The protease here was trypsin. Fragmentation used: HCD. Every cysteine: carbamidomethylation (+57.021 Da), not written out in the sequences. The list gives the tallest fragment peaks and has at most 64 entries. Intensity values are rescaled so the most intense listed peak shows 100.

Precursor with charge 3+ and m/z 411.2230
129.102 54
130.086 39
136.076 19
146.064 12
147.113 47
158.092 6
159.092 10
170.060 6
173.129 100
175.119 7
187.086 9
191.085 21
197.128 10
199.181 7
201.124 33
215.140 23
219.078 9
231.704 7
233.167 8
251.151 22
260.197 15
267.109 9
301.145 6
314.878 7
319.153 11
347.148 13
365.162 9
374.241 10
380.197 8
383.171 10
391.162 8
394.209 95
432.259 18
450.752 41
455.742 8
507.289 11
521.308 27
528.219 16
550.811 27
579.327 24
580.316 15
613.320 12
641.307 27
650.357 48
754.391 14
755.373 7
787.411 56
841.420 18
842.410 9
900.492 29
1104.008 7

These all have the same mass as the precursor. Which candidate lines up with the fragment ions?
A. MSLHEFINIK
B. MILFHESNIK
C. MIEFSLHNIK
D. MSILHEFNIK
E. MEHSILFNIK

Answer: D
b and y ions matched: 8 for A, 4 for B, 4 for C, 12 for D and 5 for E.

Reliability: 0.99
Assignments:
| m/z | ion |
|---|---|
| 173.129 | int(SI-CO) |
| 394.209 | y6²⁺ |
| 787.411 | y6 |
| 129.102 | y1-H2O |
| 650.357 | y5 |
| 147.113 | y1 |
| 450.752 | y7²⁺ |
| 130.086 | y1-NH3 |
| 201.124 | int(SI) |
| 900.492 | y7 |
| 550.811 | y9²⁺ |
| 521.308 | y4 |
| 251.151 | int(LH) |
| 191.085 | a2 |
| 528.219 | int(HEFN) |
| 260.197 | y2 |
| 507.289 | y8²⁺ |
| 374.241 | y3 |
| 219.078 | b2 |
| 267.109 | int(HE) |
| 391.162 | int(EFN) |